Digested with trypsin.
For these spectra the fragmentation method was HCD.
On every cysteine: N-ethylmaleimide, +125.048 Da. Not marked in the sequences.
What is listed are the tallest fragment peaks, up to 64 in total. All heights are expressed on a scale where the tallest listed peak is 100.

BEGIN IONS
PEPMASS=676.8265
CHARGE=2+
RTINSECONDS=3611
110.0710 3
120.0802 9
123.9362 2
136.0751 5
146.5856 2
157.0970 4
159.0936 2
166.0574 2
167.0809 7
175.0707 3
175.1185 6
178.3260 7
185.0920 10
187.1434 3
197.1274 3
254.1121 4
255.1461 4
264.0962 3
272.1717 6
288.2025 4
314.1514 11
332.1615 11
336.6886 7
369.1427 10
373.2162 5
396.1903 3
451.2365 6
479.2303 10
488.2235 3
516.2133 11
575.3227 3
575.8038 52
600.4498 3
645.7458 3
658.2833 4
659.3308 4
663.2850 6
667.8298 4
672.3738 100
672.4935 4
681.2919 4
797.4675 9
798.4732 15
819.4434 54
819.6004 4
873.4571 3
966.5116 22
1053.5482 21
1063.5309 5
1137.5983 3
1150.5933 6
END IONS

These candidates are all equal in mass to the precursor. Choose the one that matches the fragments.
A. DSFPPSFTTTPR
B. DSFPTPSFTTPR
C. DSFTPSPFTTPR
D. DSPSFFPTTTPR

D. The matched b and y ions number 6 for A, 5 for B, 5 for C and 12 for D.

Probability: 0.99
What each peak is: 120.0802 imm. F, 157.0970 internal SP-CO, 167.0809 internal SP-H2O, 175.0707 a2, 175.1185 y1, 185.0920 internal SP, 255.1461 y2-NH3, 272.1717 y2, 314.1514 internal PSF-H2O, 332.1615 internal PSF, 336.6886 y6++, 369.1427 b4-H2O, 373.2162 y3, 479.2303 internal PSFF, 516.2133 b5-H2O, 575.3227 y5, 575.8038 y10++, 663.2850 b6-H2O, 667.8298 precursor-H2O++, 672.3738 y6, 681.2919 b6, 819.4434 y7, 966.5116 y8, 1053.5482 y9, 1150.5933 y10